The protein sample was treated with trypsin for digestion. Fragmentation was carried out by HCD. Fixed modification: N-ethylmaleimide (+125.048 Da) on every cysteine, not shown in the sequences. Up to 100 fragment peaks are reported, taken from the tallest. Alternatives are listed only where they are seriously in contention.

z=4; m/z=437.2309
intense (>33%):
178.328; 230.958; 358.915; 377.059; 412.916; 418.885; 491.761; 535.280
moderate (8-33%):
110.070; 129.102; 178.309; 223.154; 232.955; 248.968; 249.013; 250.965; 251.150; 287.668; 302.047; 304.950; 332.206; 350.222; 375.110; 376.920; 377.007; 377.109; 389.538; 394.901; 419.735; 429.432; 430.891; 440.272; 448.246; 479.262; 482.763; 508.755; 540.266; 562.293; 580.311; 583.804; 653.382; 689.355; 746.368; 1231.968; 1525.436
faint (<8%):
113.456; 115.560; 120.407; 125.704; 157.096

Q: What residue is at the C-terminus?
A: K, lysine.

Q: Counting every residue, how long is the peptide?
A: It contains 17 residues.

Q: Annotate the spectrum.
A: Imm-H (110.070), y1-18 (129.102), a2 (223.154), b2 (251.150), b3-18 (332.206), b3 (350.222), y12^3 (389.538), y8^2 (419.735), y3 (440.272), y9^2 (448.246), b4 (479.262), y10^2 (491.761), y11^2 (535.280), b5-18 (562.293), b5 (580.311), y12^2 (583.804), y5 (653.382)

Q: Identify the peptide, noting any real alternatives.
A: HIVETPSSGGGANVHRK (99%)

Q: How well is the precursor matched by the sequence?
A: Against the calculated m/z of 437.2315, the error is -1.4 ppm.